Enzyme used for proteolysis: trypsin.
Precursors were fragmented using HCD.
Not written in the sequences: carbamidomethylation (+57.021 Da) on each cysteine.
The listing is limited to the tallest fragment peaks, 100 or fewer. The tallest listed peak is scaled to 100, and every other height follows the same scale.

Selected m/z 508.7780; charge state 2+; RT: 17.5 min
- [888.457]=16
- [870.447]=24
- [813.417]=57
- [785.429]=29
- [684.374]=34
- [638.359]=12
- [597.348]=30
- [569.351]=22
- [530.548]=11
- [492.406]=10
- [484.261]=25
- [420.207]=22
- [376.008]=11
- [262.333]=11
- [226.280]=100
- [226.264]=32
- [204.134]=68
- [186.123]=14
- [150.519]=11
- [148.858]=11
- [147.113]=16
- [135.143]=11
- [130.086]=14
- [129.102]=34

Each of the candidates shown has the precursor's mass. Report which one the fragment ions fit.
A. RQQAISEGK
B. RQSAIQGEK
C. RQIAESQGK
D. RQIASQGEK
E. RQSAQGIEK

The answer is RQQAISEGK, option A. Ion types: b and y; matched: 8 for A, 3 for B, 4 for C, 3 for D and 2 for E.

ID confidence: 99%
Annotation: {"204.134": "y2", "813.417": "b7", "684.374": "b6", "129.102": "y1-H2O", "597.348": "b5", "785.429": "a7", "484.261": "b4", "870.447": "b8", "420.207": "y4", "569.351": "a5", "147.113": "y1", "130.086": "y1-NH3", "186.123": "y2-H2O"}